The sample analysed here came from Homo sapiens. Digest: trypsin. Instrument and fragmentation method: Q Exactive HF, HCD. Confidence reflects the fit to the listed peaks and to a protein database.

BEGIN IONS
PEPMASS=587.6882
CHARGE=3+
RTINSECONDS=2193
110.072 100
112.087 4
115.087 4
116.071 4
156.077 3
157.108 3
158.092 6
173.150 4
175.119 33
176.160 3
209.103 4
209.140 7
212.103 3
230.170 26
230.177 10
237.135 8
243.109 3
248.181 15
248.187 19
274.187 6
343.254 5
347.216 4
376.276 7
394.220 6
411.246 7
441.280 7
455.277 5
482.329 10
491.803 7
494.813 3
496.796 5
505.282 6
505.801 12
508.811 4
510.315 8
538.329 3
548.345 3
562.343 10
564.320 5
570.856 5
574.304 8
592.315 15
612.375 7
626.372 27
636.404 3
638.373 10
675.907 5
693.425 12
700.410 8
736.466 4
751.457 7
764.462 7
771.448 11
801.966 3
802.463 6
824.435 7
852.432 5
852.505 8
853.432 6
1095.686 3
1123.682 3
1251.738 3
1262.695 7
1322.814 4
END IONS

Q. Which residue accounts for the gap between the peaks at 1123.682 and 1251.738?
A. The gap is 128.056, which matches glutamine (Q), residue mass 128.059.

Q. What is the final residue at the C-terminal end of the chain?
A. Arginine (R).

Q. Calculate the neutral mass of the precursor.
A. Subtract 1.00728 from the m/z and multiply the result by 3: 1760.043 Da.

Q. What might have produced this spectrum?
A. {"[TMT6plex]-LRPGGAQTLQVHVR": "99%"}

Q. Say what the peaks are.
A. 110.07 = immonium H | 112.09 = immonium R-NH3 | 157.11 = y1-H2O | 158.09 = y1-NH3 | 175.12 = y1 | 209.14 = VH-CO internal | 212.10 = PGG internal | 230.17 = intact tag | 237.14 = VH internal | 274.19 = y2 | 343.25 = b1 | 347.22 = b5-NH3 2+ | 394.22 = y3-NH3 | 411.25 = y3 | 455.28 = b7 2+ | 482.33 = b2-NH3 | 496.80 = b8-H2O 2+ | 505.80 = b8 2+ | 510.32 = y4 | 562.34 = b9 2+ | 626.37 = b10 2+ | 636.40 = b4-NH3 | 638.37 = y5 | 675.91 = b11 2+ | 693.43 = b5-NH3 | 751.46 = y6 | 764.46 = b6-NH3 | 852.51 = y7 | 1095.69 = a9 | 1123.68 = b9 | 1251.74 = b10 | 1262.70 = y12
Apparently also in the isolation window: [TMT6plex]-STSSPYHAGNLLQR, 3+, precursor 587.32. Ions: 505.28 = b3 | 592.32 = b4 | 700.41 = y6 | 771.45 = y7 | 852.43 = b6